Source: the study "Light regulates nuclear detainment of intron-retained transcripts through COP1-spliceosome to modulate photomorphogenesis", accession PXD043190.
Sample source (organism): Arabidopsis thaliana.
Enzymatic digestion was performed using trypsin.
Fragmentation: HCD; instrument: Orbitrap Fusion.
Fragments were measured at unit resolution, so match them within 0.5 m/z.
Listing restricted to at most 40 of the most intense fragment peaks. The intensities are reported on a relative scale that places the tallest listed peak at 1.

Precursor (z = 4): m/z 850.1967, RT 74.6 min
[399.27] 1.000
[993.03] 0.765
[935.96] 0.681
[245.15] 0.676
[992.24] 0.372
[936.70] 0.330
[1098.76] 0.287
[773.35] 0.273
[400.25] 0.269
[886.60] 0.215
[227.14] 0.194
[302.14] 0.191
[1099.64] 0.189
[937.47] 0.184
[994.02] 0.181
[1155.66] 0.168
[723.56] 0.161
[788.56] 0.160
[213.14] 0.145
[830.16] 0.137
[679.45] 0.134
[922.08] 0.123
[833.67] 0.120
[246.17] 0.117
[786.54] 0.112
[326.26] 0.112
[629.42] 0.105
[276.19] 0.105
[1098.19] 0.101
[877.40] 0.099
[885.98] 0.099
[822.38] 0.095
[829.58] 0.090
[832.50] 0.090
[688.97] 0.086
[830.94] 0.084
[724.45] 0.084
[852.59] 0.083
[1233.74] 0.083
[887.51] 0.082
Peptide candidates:
1) LLVPDHIPRPPYVESGVLPDISSEFQIPGPE (0.90)
Mods: none | Calculated mass: 3396.7606 Da | Precursor error: -0.8 ppm | Explained intensity: 45% | Bonds covered: 9 of 30 | Cleavage: one end was not made by the enzyme
Marked peaks: 399.27 = y4; 935.96 = b17^2; 245.15 = y2; 992.24 = b18^2; 400.25 = y4 13C; 227.14 = b2 or y2-H2O; 302.14 = y3; 788.56 = b7; 326.26 = b3; 1098.19 = b20^2; 885.98 = b16^2